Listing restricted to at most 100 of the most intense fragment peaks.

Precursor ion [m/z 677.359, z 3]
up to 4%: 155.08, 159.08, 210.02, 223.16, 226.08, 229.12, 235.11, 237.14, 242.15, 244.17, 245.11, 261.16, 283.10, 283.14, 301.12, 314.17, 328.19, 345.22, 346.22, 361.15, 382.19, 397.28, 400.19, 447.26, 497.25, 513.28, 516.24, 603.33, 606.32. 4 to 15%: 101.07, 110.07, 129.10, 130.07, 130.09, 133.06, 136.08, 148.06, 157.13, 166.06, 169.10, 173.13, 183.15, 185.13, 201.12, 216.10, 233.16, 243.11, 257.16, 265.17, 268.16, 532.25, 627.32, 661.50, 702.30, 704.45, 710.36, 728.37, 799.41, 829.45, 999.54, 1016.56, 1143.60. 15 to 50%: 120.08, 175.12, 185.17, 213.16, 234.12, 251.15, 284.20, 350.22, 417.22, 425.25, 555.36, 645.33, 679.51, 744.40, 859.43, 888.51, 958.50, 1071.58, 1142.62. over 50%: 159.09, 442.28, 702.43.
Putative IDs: {"LHVYNTATNQWFIPAVR": 0.99}
Modifications: none | Elemental formula: C95H140N26O24 | Cleavages seen: 13 of 16 | Cleavage: one end was not made by the enzyme
Marked peaks:
| m/z | ion |
|---|---|
| 101.07 | immonium Q |
| 110.07 | immonium H |
| 120.08 | immonium F |
| 136.08 | immonium Y |
| 159.09 | immonium W |
| 169.10 | int. PA |
| 175.12 | y1 |
| 216.10 | int. NT |
| 223.16 | a2 |
| 233.16 | int. FI-CO |
| 237.14 | int. HV |
| 243.11 | int. NQ |
| 251.15 | b2 |
| 257.16 | y2-NH3 |
| 261.16 | int. FI |
| 268.16 | int. PAV |
| 328.19 | y3-NH3 |
| 345.22 | y3 |
| 350.22 | b3 |
| 425.25 | y4-NH3 |
| 442.28 | y4 |
| 513.28 | b4 |
| 555.36 | y5 |
| 627.32 | b5 |
| 702.43 | y6 |
| 710.36 | b6-H2O |
| 728.37 | b6 |
| 799.41 | b7 |
| 888.51 | y7 |
| 999.54 | y8-NH3 |
| 1016.56 | y8 |

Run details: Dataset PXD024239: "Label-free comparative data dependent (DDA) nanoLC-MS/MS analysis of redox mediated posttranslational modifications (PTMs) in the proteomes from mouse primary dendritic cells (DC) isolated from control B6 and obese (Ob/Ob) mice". The sample comes from Mus musculus. The digestion used trypsin. Instrument for these spectra: Q Exactive HF.